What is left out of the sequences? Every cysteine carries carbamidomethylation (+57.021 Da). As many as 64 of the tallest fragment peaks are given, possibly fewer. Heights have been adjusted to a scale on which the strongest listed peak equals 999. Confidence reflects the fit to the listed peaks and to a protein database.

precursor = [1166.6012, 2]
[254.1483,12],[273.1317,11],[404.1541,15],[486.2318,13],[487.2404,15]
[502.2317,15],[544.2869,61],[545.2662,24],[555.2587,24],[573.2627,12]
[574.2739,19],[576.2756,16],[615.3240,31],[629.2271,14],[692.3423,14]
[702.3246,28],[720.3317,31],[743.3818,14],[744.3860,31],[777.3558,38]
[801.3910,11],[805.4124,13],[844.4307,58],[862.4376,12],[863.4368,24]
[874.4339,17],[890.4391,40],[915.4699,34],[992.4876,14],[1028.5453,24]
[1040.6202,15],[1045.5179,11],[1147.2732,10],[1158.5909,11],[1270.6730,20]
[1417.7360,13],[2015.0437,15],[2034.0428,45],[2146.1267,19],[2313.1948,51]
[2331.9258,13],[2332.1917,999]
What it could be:
  ADIWSFGITAIELATGAAPYHK 99%
Calculated mass: 2331.1899 Da; Error: -0.9 ppm; Backbone bonds with an ion: 13 of 21; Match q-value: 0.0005
Explained peaks:
[254.1483,12] "unassigned",[273.1317,11] "unassigned",[404.1541,15] "unassigned",[486.2318,13] "b4",[487.2404,15] "unassigned"
[502.2317,15] "internal DIWS",[544.2869,61] "y4",[545.2662,24] "unassigned",[555.2587,24] "b5-H2O",[573.2627,12] "b5"
[574.2739,19] "unassigned",[576.2756,16] "unassigned",[615.3240,31] "y5",[629.2271,14] "unassigned",[692.3423,14] "a6"
[702.3246,28] "b6-H2O",[720.3317,31] "b6",[743.3818,14] "y7",[744.3860,31] "unassigned",[777.3558,38] "b7"
[801.3910,11] "unassigned",[805.4124,13] "unassigned",[844.4307,58] "y8",[862.4376,12] "unassigned",[863.4368,24] "unassigned"
[874.4339,17] "unassigned",[890.4391,40] "b8",[915.4699,34] "y9",[992.4876,14] "unassigned",[1028.5453,24] "y10"
[1040.6202,15] "unassigned",[1045.5179,11] "unassigned",[1147.2732,10] "unassigned",[1158.5909,11] "unassigned",[1270.6730,20] "y12"
[1417.7360,13] "b13",[2015.0437,15] "y19-H2O",[2034.0428,45] "unassigned",[2146.1267,19] "y20",[2313.1948,51] "unassigned"
[2331.9258,13] "unassigned",[2332.1917,999] "prec"

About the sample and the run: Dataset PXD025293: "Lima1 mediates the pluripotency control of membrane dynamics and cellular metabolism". The specimen is from Mus musculus. Sample details: treatment: proximity-dependent biotinylation of Lima1 interactors; extract: anti-biotin antibody enrichment of biotinylated peptides. Peptides were produced with trypsin as the protease. Mass spectrometer used: timsTOF Pro. The software merged each recognised isotope cluster into one peak at charge 1.